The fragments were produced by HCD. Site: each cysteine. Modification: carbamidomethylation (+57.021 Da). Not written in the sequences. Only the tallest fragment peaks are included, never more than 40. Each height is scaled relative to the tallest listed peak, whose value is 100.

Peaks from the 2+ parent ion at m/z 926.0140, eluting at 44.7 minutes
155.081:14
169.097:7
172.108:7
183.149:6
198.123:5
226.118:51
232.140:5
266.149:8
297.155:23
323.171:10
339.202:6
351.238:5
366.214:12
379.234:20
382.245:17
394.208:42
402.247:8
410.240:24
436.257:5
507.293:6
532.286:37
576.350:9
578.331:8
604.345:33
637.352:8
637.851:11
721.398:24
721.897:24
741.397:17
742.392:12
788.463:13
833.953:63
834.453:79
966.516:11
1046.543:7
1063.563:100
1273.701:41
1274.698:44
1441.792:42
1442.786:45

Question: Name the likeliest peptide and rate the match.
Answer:
* ALPGAPAPLPPQPQNGLGR (99%)

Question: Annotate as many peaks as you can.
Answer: 155.08 = internal PG, 169.10 = internal AP, 198.12 = internal PQ-CO, 226.12 = internal PQ, 232.14 = y2, 266.15 = internal PAP, 297.16 = internal GAPA, 323.17 = internal PPQ, 339.20 = b4, 379.23 = internal PAPL, 382.25 = a5, 394.21 = internal PGAPA, 402.25 = y4, 410.24 = b5, 436.26 = internal LPPQ, 507.29 = b6, 532.29 = y10++, 578.33 = b7, 637.35 = y12++, 637.85 = y12++ 13C, 721.40 = y14++, 721.90 = y14++ 13C, 741.40 = y7, 788.46 = b9, 833.95 = y17++, 834.45 = y17++ 13C, 966.52 = y9, 1046.54 = y10-NH3, 1063.56 = y10, 1273.70 = y12, 1274.70 = y12 13C, 1441.79 = y14, 1442.79 = y14 13C

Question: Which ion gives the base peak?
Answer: What appears at m/z 1063.563 is y10, namely the last 10 residues (PPQPQNGLGR), charge 1+.

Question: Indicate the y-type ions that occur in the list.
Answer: y2, y4, y7, y9, y10, y12, y14 and y17.

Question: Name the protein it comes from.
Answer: Protein AF-17 (MLLT6, P55198), residues 850 to 868.

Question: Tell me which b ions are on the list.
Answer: b4, b5, b6, b7 and b9.